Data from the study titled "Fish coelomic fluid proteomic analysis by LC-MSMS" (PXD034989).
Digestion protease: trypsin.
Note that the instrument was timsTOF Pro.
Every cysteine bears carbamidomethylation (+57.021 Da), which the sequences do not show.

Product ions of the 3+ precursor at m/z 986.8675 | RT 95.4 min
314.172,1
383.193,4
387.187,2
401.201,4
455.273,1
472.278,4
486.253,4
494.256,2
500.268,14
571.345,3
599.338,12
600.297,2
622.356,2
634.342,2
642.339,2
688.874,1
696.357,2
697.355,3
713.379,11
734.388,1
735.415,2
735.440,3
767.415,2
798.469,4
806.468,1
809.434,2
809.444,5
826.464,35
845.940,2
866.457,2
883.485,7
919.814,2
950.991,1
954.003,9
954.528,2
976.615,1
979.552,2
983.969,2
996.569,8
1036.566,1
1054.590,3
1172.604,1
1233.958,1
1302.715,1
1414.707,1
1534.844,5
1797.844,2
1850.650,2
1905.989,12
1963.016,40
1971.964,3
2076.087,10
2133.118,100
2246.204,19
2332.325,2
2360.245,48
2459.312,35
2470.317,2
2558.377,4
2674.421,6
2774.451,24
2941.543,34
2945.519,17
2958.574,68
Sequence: AITDVVNIGIGGSDLGPLMVTEALKPYSK
Conf.: firm
Other possibilities: none in contention
Modifications: none
Molecular formula: C132H220N32O42S
Theoretical neutral mass: 2957.5784 Da
Precursor error: +0.8 ppm
Matched intensity: 80%
Bonds covered: 15 of 28
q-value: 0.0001
Stretches of unproven order: A1-I2, T3-D4, G12-L15, G16-V20, T21-E22, P26-K29
Peak annotations:
* 314.172 = internal-DVV
* 383.193 = b4-H2O+
* 401.201 = b4+
* 472.278 = a5+
* 494.256 = y4+
* 500.268 = b5+
* 571.345 = a6+
* 599.338 = b6+
* 622.356 = y5+
* 696.357 = b7-NH3+
* 713.379 = b7+
* 735.440 = y6+
* 767.415 = y14++
* 798.469 = a8+
* 806.468 = y7+
* 809.444 = b8-NH3+
* 826.464 = b8+
* 866.457 = b9-NH3+
* 883.485 = b9+
* 996.569 = b10+
* 1036.566 = y9+
* 1905.989 = y18+
* 1963.016 = y19+
* 2076.087 = y20+
* 2133.118 = y21+
* 2246.204 = y22+
* 2360.245 = y23+
* 2459.312 = y24+
* 2558.377 = y25+
* 2774.451 = y27+
* 2958.574 = precursor+